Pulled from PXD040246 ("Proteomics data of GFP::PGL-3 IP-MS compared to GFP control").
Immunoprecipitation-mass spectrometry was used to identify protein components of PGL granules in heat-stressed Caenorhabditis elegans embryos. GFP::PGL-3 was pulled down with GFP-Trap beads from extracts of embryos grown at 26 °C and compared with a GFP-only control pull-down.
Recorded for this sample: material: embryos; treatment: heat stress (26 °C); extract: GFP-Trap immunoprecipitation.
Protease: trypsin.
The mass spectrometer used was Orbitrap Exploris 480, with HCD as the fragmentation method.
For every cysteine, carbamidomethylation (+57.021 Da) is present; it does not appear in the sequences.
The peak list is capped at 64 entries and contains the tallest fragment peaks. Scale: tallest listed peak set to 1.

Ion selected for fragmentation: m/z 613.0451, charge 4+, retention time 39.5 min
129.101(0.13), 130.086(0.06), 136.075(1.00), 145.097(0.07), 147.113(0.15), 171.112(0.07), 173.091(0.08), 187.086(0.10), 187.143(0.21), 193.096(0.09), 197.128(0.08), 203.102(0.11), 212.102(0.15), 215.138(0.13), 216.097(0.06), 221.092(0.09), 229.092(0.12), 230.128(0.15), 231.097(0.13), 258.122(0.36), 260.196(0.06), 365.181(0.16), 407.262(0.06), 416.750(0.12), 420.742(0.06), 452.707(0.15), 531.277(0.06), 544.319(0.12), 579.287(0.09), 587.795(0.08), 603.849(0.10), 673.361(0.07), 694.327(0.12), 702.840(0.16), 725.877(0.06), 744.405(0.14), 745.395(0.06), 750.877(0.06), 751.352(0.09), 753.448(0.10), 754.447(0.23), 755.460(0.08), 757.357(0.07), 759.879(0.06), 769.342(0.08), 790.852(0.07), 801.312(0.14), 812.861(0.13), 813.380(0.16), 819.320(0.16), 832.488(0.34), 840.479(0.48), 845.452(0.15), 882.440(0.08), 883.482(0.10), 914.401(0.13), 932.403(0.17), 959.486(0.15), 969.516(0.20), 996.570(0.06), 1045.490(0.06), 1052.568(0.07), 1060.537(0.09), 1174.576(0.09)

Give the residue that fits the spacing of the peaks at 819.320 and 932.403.
For a gap of 113.083, the match is leucine or isoleucine (L/I), with residue mass 113.084.

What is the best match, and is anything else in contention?
YGSGHTESIITENTNTAEHFLK (99%)

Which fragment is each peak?
129.101 = y1-H2O, 130.086 = y1-NH3, 136.075 = imm Y, 145.097 = internal-TA-CO, 147.113 = y1, 173.091 = internal-TA, 187.143 = internal-IT-CO, 193.096 = a2, 197.128 = internal-IT-H2O, 203.102 = internal-TE-CO, 215.138 = internal-IT, 216.097 = internal-NT, 221.092 = b2, 231.097 = internal-TE, 260.196 = y2, 407.262 = y3, 544.319 = y4, 579.287 = y10-NH3^2, 587.795 = y10^2, 673.361 = y5, 694.327 = y12-NH3^2, 702.840 = y12^2, 744.405 = y6, 750.877 = y13-NH3^2, 801.312 = b8-H2O, 819.320 = b8, 845.452 = y7, 914.401 = b9-H2O, 932.403 = b9, 959.486 = y8, 1045.490 = b10, 1060.537 = y9, 1174.576 = y10

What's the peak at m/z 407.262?
m/z 407.262 is y3: the last 3 residues (FLK), charge 1+.

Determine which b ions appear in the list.
b2, b8, b9 and b10.

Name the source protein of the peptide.
Probable delta-1-pyrroline-5-carboxylate synthase (alh-13, P54889), residues 687 to 708.

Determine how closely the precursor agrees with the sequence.
m/z calculated: 613.0462. Resulting error: -1.8 ppm.